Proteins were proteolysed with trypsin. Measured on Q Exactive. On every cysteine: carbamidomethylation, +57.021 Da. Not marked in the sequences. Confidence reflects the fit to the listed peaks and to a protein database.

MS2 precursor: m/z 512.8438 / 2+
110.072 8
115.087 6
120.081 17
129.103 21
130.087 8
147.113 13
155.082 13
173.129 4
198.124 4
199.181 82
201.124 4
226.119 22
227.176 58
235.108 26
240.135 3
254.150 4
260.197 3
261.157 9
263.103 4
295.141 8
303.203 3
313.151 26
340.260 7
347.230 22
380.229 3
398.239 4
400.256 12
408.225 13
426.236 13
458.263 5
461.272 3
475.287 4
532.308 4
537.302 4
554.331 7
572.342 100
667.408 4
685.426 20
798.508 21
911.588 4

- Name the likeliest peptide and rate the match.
  ILLLPQSLK (almost certain)

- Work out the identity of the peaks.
  147.113: y1+
260.197: y2+
347.230: y3+
475.287: y4+
572.342: y5+
685.426: y6+
798.508: y7+
911.588: y8+
227.176: b2+
340.260: b3+
129.103: y1-H2O+
130.087: y1-NH3+
458.263: y4-NH3+
554.331: y5-H2O+
667.408: y6-H2O+
199.181: a2+
173.129: SL-CO internal
198.124: PQ-CO internal
201.124: SL internal
226.119: PQ internal
295.141: PQS-H2O internal
313.151: PQS internal
426.236: LPQS internal

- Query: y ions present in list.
  y1, y2, y3, y4, y5, y6, y7 and y8.

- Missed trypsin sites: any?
  No.

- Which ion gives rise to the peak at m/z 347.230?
  mz=347.230; ion=y3+; description=the last 3 residues (SLK), charge 1+

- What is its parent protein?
  HD-GYP domain-containing protein (FUT82_11625, A0AAE6M877, Treponema phagedenis), residues 117 to 125 (not unique: other genes encoding it, 1).